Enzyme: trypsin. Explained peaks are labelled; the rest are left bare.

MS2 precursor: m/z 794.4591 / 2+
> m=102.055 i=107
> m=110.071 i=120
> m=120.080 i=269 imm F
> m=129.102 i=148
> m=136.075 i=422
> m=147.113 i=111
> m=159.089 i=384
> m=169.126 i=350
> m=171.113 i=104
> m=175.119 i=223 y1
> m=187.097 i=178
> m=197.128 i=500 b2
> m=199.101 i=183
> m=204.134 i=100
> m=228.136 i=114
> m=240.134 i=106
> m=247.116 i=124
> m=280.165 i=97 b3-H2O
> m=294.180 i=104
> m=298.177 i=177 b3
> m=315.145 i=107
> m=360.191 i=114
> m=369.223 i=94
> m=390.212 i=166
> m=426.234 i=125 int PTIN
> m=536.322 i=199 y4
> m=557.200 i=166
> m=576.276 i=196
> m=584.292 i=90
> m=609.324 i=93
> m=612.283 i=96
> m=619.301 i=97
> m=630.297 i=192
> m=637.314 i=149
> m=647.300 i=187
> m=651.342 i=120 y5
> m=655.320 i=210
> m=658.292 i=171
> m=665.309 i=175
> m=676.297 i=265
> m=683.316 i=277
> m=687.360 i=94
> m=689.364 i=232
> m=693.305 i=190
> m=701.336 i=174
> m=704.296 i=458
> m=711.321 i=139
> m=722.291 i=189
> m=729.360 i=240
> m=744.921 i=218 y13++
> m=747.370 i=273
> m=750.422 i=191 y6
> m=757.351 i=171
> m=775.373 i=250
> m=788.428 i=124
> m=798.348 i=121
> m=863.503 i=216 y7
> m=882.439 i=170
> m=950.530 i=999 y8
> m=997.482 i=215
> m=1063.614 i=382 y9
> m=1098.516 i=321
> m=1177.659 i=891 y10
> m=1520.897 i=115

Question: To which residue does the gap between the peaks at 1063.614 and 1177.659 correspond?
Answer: Difference 114.045, in line with asparagine (N) (residue mass 114.043).

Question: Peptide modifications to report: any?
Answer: Negative.

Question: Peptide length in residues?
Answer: 14 residues long.

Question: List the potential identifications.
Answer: VPTINISLVDLTFR
Confidence: 99%

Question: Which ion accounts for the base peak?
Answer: Ion y8 is the peak at m/z 950.530: the last 8 residues (SLVDLTFR), charge 1+.